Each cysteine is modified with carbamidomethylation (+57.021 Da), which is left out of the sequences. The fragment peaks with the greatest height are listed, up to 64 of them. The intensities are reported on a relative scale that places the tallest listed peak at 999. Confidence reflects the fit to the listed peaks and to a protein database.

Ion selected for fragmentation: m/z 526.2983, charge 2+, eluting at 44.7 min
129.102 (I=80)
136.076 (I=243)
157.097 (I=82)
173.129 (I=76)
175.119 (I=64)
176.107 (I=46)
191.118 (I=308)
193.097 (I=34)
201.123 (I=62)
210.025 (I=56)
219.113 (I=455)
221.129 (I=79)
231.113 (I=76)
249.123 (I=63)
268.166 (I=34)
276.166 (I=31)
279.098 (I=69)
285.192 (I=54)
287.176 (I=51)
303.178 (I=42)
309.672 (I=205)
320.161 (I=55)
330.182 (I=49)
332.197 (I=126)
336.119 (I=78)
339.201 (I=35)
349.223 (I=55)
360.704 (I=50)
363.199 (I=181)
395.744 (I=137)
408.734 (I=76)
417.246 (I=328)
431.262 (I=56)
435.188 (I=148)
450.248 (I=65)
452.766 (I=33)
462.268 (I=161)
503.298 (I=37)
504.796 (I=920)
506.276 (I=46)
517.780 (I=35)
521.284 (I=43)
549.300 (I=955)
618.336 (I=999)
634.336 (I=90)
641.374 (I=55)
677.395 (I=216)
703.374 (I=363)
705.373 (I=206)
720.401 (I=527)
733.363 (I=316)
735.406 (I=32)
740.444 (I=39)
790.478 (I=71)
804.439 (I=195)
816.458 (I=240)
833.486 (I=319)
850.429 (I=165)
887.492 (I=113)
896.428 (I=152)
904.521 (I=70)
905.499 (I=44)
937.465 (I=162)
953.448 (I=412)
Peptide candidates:
#1 FAIK[+43.0058]SVSTR, probability 0.90
Calculated monoisotopic mass: 1050.5822 Da
Intensity explained: 42%
Bond coverage: 8 of 8
Protein's organism: Dehalococcoides mccartyi
Measured neutral mass: 1050.582 Da
Residues the ladder does not order: none
Fragment annotation: 175.119 y1, 191.118 a2, 219.113 b2, 276.166 y2, 285.192 IK[+43.0058] internal, 332.197 b3, 360.704 y6++, 363.199 y3, 408.734 y7-NH3++, 417.246 y7++, 452.766 y8++, 462.268 y4, 503.298 b4, 517.780 parent-NH3++, 549.300 y5, 703.374 y6-NH3, 720.401 y6, 816.458 y7-NH3, 833.486 y7, 887.492 y8-NH3, 904.521 y8

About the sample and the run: The sample under study is from Dehalococcoides mccartyi CBDB1. Recorded for this sample: strain: CBDB1; material: cells; medium: carbonate-buffered synthetic medium with acetate, hydrogen and 1,2,3-trichlorobenzene. The digesting enzyme was trypsin.